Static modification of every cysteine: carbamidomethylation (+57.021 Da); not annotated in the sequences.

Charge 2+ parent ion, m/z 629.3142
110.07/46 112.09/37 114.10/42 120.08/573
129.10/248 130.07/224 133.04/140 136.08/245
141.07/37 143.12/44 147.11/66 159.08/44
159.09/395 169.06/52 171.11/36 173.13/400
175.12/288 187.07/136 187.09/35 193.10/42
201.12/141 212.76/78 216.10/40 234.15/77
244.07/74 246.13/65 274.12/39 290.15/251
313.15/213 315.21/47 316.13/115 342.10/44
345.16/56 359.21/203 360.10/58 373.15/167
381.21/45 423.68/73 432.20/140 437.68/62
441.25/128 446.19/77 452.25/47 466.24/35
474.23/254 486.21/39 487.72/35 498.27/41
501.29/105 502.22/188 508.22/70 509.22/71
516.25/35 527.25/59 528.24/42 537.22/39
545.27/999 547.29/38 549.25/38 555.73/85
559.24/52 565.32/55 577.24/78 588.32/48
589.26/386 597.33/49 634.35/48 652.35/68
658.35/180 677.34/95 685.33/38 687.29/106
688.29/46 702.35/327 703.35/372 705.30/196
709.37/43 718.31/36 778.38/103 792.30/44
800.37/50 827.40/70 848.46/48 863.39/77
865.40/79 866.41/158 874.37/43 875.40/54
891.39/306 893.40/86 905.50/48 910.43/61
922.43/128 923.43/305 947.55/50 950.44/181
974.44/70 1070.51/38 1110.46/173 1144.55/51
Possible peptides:
  LGLM[+15.9949]EM[+15.9949]VAFSK, 90%
Elemental formula: C55H92N12O17S2; Error: -0.5 ppm; Explained intensity: 12%; Backbone bonds with an ion: 8 of 10; Protein's organism: Danio rerio; Precursor neutral mass: 1256.614 Da; Order not shown by the fragments: E5-V7
Fragment matches: 120.08 immonium F, 129.10 y1-H2O, 143.12 a2, 147.11 y1, 171.11 b2, 234.15 y2, 381.21 y3, 452.25 y4, 487.72 y8(2+), 827.40 y7, 910.43 y8-CH4SO, 974.44 y8, 1144.55 y10
Likely also present: EGFGYLSPDDR, 2+, precursor 628.28. Ions: 175.12 y1, 187.07 b2, 290.15 y2, 502.22 y4, 589.26 y5, 702.35 y6, 865.40 y7, 922.43 y8

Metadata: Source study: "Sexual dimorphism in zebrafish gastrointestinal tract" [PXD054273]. In terms of species, the sample is from Danio rerio. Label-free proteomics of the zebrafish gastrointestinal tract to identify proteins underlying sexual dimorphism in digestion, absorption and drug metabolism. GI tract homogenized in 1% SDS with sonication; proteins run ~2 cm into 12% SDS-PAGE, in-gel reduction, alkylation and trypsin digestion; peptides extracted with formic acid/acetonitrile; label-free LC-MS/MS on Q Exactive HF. Conditions of this sample: material: gastrointestinal tract. Protease: trypsin. Fragmentation by HCD; spectra measured on Q Exactive HF.